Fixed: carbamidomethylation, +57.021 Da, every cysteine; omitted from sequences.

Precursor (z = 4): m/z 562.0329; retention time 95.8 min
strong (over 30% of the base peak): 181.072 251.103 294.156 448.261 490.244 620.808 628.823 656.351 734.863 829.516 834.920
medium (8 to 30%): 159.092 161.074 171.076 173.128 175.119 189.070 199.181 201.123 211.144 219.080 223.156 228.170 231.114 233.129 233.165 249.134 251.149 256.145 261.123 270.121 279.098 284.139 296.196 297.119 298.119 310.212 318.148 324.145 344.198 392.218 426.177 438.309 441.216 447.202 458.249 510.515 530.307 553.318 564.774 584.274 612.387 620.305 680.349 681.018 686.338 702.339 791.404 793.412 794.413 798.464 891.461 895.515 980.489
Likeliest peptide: GMQFLSIPDKYYDNLRER (prob. 99%)
PTMs: none
Calculated monoisotopic mass: 2244.0997 Da
Mass error: +1.2 ppm
Bonds covered: 10 of 17
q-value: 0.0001
Protein match: HNF-HNF class homeobox protein (Q0ZRG4)
Measured neutral mass: 2244.102 Da
Residues the ladder does not order: G1-M2, Q3-F4, Y11-D13, N14-E17
Interpreted peaks: a2 161.074; y1 175.119; b2 189.070; y5++ 344.198; y11+++ 490.244; y8++ 564.774; y9-NH3++ 620.305; y9++ 628.823; y10++ 686.338; y11++ 734.863; y12++ 791.404; y13++ 834.920; y14++ 891.461

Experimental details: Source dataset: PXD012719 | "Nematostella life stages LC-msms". This one is from Nematostella vectensis. Peptides were produced with trypsin as the protease. For these measurements the instrument was Q Exactive and fragmentation was done by HCD.